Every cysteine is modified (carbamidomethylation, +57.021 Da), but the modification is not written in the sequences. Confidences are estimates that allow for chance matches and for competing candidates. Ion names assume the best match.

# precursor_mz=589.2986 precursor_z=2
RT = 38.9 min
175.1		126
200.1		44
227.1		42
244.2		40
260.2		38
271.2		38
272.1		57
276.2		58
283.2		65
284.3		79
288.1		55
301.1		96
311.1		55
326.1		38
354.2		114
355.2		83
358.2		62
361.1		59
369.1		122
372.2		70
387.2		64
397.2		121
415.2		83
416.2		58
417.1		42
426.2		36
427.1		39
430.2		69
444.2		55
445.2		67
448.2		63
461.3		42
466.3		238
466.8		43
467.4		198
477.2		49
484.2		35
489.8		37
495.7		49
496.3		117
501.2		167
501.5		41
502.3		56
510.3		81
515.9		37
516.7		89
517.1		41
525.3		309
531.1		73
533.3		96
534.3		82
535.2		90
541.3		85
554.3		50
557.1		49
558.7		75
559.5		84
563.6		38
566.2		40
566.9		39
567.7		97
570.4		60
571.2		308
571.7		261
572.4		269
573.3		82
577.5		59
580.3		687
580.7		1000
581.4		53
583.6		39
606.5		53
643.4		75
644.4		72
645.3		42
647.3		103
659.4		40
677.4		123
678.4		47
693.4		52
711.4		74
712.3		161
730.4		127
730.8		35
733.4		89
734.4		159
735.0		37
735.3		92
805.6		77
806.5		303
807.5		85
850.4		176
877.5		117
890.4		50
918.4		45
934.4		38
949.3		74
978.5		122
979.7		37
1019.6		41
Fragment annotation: 175.1 is y1 +R; 501.2 is y5; 572.4 is y6 +A; 643.4 is y7 +A; 730.4 is y8 +S; 877.5 is y9 +F; 978.5 is y10 +T; 525.3 is y11 2+ +A; 200.1 is b3 +GAA; 301.1 is b4 +T; 448.2 is b5 +F; 535.2 is b6 +S; 677.4 is b8 +AA; 387.2 is y4-NH3; 554.3 is y6-H2O; 712.3 is y8-H2O; 283.2 is b4-H2O; 430.2 is b5-H2O; 580.7 is parent-H2O 2+; 573.3 is y6 13C; 678.4 is b8 13C
Candidate peptides: {"GAATFSAAPSAAR": "confident"}
Molecular formula: C50H80N16O17 | Precursor error: -5.2 ppm | Bond coverage: 8 of 12 | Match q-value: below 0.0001 | From protein: ABC transporter domain-containing protein (AB1Y20_000011, A0AB34K776) | Protein positions: 16-28 | Taxon: Prymnesium parvum | Neutral mass: 1176.583 Da | Residues the ladder does not order: G1-A2, P9-A12

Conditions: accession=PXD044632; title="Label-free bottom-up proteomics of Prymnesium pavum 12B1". The specimen is from Prymnesium parvum. Protein digestion was performed with trypsin. Which instrument and fragmentation? Orbitrap Fusion and CID. Fragments were measured at unit resolution, so match them within 0.5 m/z.